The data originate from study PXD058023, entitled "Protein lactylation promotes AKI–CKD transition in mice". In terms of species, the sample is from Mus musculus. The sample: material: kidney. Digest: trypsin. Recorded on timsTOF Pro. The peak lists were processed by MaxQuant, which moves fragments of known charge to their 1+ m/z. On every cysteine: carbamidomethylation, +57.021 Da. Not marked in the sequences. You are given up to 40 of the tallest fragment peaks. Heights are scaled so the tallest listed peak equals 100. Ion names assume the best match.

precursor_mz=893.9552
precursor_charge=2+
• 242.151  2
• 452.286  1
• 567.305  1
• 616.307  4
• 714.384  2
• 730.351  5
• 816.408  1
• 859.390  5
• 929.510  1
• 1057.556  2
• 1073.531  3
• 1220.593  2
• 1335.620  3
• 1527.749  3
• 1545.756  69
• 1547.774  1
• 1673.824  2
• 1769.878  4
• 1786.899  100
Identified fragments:
* 1786.899 = prec
* 1545.756 = y12
* 730.351 = y6
* 859.390 = y7
* 616.307 = y5
* 1335.620 = y10
* 1527.749 = y12-H2O
* 1073.531 = y8
* 714.384 = b6
* 1220.593 = y9
* 1673.824 = y13
* 1057.556 = b8
* 242.151 = b2
* 452.286 = b4
Rank 1: LQPLDFK[hydroxyisobutyryl]ENPEQSR
ID confidence: strong
Runners-up: none
Modifications: hydroxyisobutyrylation on K7 | Chemical formula: C78H123N21O27 | Monoisotopic mass: 1785.8897 Da | Intensity explained: 96% | Bond coverage: 8 of 13 | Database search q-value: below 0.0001 | Protein: Antithrombin-III (Serpinc1, P32261) | Protein positions: 203-216 | Organism: Mus musculus